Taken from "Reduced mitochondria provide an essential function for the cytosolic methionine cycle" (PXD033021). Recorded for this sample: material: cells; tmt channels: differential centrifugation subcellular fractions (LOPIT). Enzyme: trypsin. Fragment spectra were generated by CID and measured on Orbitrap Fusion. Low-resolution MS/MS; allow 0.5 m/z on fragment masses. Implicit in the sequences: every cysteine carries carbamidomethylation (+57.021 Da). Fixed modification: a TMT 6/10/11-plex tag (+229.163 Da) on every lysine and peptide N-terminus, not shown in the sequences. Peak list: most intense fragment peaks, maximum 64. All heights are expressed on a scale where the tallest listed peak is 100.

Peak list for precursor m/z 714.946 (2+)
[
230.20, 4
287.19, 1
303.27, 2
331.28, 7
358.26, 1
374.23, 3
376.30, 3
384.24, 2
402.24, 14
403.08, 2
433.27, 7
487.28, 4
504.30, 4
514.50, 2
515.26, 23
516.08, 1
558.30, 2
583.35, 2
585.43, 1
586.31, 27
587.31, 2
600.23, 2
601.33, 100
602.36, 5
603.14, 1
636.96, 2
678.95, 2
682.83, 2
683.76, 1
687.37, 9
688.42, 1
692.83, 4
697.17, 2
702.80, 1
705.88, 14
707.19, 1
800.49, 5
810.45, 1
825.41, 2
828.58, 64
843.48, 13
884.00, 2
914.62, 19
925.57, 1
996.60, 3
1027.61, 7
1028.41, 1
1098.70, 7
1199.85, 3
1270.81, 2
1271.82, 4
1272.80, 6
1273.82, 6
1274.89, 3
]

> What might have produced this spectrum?
TALAEIPAGK (very high, 99%)

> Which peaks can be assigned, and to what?
331.28 b_1; 374.23 a_2; 376.30 y_1; 384.24 b_2-H2O; 402.24 b_2; 403.08 b_2 isotope; 433.27 y_2; 504.30 y_3; 514.50 y_8(2+); 515.26 b_3; 516.08 b_3 isotope; 558.30 a_4; 586.31 b_4; 587.31 b_4 isotope; 601.33 y_4; 602.36 y_4 isotope; 687.37 a_5; 705.88 precursor-H2O(2+); 800.49 a_6; 810.45 b_6-H2O; 828.58 b_6; 843.48 y_6; 914.62 y_7; 925.57 b_7; 996.60 b_8; 1027.61 y_8; 1098.70 y_9

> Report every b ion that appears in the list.
b1, b2, b3, b4, b6, b7 and b8.